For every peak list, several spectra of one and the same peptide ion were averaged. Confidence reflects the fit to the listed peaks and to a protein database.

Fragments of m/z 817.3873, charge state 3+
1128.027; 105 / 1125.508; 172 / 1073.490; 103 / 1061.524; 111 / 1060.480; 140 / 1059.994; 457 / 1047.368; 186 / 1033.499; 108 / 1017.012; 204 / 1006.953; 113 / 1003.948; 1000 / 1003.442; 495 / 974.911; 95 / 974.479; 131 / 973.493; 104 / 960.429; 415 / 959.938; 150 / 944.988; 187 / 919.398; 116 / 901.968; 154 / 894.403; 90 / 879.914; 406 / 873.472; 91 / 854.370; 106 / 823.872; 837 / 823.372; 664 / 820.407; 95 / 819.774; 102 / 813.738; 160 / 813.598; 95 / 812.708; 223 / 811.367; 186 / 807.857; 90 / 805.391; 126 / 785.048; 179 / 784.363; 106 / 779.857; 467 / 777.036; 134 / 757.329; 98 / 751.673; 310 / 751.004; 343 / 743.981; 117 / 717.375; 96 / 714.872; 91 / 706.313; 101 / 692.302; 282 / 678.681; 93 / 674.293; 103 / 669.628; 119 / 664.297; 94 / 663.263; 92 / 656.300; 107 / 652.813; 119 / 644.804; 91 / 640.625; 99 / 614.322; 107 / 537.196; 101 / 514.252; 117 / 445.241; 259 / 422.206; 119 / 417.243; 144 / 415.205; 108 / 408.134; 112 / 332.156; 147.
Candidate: TVMISC[+57.0215]ISPSSGSC[+57.0215]EHTLNTLR
Est. probability: 90%
Chemical formula: C99H168N30O36S3 | Intensity explained: 50% | Order not fixed by the main ion series: T1-V2, P9-R22
Ion assignments: y_18^2+ iso1 = 1003.948, y_15^2+ iso1 = 823.872, y_15^2+ = 823.372, y_18^2+ = 1003.442, y_14^2+ = 779.857, y_19^2+ = 1059.994, y_16^2+ = 879.914, b_6 = 692.302, b_4 = 445.241, precursor-H2O^3+ = 811.367, y_20^2+ = 1125.508, y_17^2+ = 959.938, b_3 = 332.156, a_4 = 417.243, y_19^2+ iso1 = 1060.480, b_7 = 805.391, b_6-H2O = 674.293, a_6 = 664.297

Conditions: The analysed material came from Zea mays. Fragmented using CID.